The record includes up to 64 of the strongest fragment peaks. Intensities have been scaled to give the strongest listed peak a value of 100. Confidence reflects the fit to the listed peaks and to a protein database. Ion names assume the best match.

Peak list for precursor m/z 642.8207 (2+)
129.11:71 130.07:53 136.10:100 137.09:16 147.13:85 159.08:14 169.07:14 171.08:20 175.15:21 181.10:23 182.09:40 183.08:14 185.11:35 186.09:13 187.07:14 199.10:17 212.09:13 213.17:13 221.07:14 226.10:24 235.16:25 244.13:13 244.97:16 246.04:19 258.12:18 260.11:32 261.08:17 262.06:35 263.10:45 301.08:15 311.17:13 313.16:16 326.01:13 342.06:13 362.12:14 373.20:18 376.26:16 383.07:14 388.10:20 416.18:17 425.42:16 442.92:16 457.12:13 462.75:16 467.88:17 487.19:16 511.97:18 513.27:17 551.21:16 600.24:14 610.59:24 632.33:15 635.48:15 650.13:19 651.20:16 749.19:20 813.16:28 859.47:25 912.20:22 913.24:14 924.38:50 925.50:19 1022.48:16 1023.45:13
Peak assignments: 147.13 y1; 260.11 y2; 373.20 y3; 635.48 y5; 859.47 y7; 1022.48 y8; 263.10 b2; 650.13 b5; 813.16 b6; 912.20 b7; 129.11 y1-18; 244.97 b2-18; 136.10 Y immonium; 913.24 b7 isotope; 1023.45 y8 isotope
Sequence: DM[Oxidation]YSHYVLLK
Probability correct: 99%
Molecular formula: C59H89N13O17S
Theoretical neutral mass: 1283.6220 Da
Matched intensity: 36%
Backbone bonds with an ion: 7 of 9
Source protein: Mid1-interacting protein 1 (Mid1ip1, Q9CQ20)
Protein positions: 85-94
Order not shown by the fragments: D1-M2, S4-H5

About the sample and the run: The specimen is from Mus musculus. The instrument was Orbitrap Fusion Lumos. Fragment masses are of low resolution, good to about 0.5 m/z.